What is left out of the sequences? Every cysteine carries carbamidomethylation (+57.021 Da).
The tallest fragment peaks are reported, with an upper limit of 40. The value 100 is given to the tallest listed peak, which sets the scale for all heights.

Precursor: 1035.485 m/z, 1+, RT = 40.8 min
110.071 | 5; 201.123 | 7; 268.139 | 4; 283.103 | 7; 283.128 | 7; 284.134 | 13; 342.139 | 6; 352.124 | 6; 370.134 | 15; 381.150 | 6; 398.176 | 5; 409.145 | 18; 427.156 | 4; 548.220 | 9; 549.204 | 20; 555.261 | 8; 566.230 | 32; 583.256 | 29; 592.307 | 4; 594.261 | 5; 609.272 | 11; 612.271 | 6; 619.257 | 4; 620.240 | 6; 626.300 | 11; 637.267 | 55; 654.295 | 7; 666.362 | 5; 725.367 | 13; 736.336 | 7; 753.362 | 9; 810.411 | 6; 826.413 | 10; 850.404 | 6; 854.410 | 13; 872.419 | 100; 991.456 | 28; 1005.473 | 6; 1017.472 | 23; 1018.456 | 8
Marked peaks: 283.13 [y2 +TY] | 283.10 [b3 +[-17.0265]-QGN] | 370.13 [b4 +S] | 427.16 [b5 +G] | 583.26 [b6 +R] | 654.30 [b7 +A] | 753.36 [b8 +V] | 854.41 [b9 +T] | 592.31 [y5-NH3] | 850.40 [y8-NH3] | 409.15 [b5-H2O] | 566.23 [b6-NH3] | 637.27 [b7-NH3] | 736.34 [b8-NH3] | 342.14 [a4] | 555.26 [a6] | 626.30 [a7] | 725.37 [a8] | 826.41 [a9] | 1017.47 [parent-H2O] | 1018.46 [parent-NH3] | 201.12 [internal-VT]
Match: [-17.0265]-QGNSGRAVTY
Conf.: 0.99
Lower-ranked matches: none close
Modifications: cyclisation to pyroglutamate on the N-terminus; Theoretical neutral mass: 1034.4781 Da; Intensity explained: 55%; Cleavages seen: 7 of 9; Stretches of unproven order: Q1-N3

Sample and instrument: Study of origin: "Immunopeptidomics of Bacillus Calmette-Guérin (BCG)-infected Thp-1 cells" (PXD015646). No protease digestion was performed before the peptides were measured. Which instrument? Orbitrap Fusion Lumos.